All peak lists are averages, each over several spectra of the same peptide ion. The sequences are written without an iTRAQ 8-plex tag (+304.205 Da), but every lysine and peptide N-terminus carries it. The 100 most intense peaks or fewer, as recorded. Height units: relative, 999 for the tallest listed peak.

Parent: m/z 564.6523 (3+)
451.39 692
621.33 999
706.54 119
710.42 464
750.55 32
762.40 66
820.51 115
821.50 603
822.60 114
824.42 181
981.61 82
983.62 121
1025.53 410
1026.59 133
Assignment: ASGADYSSVVK
Confidence: 60%
Competing matches: another sequence or form (confidence 40%)
Matched peaks: 621.33 is b10²⁺, 451.39 is y1, 1025.53 is b8-H2O, 1026.59 is b8-H2O iso1, 706.54 is b5

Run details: Sample from Arabidopsis thaliana. Fragmentation technique: CID. Fragment tolerance: 0.5 m/z.